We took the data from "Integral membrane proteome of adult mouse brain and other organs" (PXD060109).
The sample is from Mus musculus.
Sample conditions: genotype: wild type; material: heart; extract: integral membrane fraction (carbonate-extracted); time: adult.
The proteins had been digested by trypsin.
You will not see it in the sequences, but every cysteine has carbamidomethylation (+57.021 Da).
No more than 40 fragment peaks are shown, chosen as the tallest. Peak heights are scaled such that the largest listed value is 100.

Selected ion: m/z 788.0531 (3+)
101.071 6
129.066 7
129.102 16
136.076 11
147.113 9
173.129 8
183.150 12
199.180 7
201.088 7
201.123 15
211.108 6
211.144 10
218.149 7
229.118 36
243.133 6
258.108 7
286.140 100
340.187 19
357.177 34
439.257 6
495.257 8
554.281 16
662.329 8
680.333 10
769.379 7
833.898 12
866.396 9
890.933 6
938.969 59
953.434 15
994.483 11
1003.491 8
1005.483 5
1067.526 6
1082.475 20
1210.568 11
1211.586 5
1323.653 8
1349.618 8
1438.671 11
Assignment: [Formyl]-SLGAEPLEVDLKESGEGQGGYAK
Conf.: 70%
Other possibilities: S[Formyl]LGAEPLEVDLKESGEGQGGYAK - 20%
Protein: NAD(P) transhydrogenase, mitochondrial (Nnt, Q61941); Position in protein: 268-290; Species: Mus musculus; Precursor neutral mass: 2361.137 Da
Marked peaks for the leading candidate: 147.113 -> y1 +K, 218.149 -> y2 +A, 495.257 -> y5 +GGY, 680.333 -> y7 +GQ, 866.396 -> y9 +GE, 953.434 -> y10 +S, 1082.475 -> y11 +E, 1210.568 -> y12 +K, 1323.653 -> y13 +L, 662.329 -> y13 2+, 1438.671 -> y14 +D, 769.379 -> y15 2+ +V, 833.898 -> y16 2+ +E, 938.969 -> y18 2+ +PL, 1003.491 -> y19 2+ +E, 1067.526 -> y21 2+ +GA, 229.118 -> b2 +[Formyl]-SL, 286.140 -> b3 +G, 357.177 -> b4 +A, 129.102 -> y1-H2O, 994.483 -> y19-H2O 2+, 211.108 -> b2-H2O, 201.123 -> a2, 129.066 -> internal GA, 183.150 -> internal PL-CO, 201.088 -> internal AE, 211.144 -> internal PL, 243.133 -> internal LE, 258.108 -> internal GAE, 340.187 -> internal EPL, 439.257 -> internal PLEV, 554.281 -> internal PLEVD, 101.071 -> Imm-Q, 136.076 -> Imm-Y